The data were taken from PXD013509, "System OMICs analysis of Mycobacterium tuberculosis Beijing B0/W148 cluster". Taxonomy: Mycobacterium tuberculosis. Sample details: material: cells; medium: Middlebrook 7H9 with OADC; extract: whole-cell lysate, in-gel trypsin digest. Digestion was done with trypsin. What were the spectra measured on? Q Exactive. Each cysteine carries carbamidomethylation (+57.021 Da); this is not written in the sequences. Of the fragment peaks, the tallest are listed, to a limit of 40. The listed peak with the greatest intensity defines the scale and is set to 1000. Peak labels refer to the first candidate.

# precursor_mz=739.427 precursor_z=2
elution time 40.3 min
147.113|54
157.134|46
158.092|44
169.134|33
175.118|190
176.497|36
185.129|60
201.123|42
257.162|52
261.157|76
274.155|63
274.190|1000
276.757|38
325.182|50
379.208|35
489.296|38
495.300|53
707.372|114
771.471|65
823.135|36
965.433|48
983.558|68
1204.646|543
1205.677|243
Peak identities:
| m/z | ion |
|---|---|
| 274.190 | y2 |
| 1204.646 | b12 |
| 175.118 | y1 |
| 707.372 | b7 |
| 983.558 | y9 |
| 771.471 | y7 |
| 495.300 | b5 |
| 257.162 | y2-17 |
| 158.092 | y1-17 |
| 169.134 | a2 |
Best hit: VPAARPDVAVLDVR
Probability correct: 0.90
PTMs: none
Matched intensity: 71%
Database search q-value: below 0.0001
Stretches of unproven order: V1-R5, P6-D7, V8-D12